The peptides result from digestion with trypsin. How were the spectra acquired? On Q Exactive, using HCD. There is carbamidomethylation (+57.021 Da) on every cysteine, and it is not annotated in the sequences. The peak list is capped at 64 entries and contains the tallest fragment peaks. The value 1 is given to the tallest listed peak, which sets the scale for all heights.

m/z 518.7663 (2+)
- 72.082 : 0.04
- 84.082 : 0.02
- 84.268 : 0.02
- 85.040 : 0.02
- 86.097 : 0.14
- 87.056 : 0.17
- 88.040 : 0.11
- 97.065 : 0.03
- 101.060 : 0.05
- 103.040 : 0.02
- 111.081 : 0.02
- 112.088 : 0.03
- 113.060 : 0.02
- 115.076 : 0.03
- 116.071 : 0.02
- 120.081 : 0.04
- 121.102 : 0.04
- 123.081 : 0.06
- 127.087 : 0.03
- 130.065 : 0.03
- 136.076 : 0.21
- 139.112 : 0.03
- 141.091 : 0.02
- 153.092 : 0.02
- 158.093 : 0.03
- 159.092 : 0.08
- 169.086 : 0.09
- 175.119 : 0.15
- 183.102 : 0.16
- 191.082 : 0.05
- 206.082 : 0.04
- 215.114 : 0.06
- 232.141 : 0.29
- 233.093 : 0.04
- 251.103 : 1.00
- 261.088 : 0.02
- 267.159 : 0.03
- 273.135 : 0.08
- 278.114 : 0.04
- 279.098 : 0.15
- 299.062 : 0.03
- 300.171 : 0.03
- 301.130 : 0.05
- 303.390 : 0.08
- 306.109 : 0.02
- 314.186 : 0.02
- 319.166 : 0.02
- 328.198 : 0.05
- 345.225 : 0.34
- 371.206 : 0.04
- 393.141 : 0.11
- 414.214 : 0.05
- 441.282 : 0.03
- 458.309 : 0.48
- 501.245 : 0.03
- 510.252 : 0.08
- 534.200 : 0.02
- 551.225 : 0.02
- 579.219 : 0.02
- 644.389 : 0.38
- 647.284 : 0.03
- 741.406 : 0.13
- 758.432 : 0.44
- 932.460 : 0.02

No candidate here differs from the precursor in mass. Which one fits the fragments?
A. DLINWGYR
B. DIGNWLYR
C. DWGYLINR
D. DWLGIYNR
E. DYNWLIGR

E

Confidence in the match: 99%
Assigned peaks:
175.119: y1
232.141: y2
345.225: y3
458.309: y4
644.389: y5
758.432: y6
279.098: b2
393.141: b3
579.219: b4
158.093: y1-NH3
215.114: y2-NH3
328.198: y3-NH3
441.282: y4-NH3
314.186: y5-NH3(2+)
741.406: y6-NH3
371.206: y6-NH3(2+)
261.088: b2-H2O
88.040: a1
251.103: a2
551.225: a4
510.252: parent-NH3(2+)
273.135: internal-NW-CO
278.114: internal-YN
300.171: internal-WL
301.130: internal-NW
414.214: internal-NWL
86.097: immonium L/I
87.056: immonium N
112.088: immonium R-NH3
136.076: immonium Y
159.092: immonium W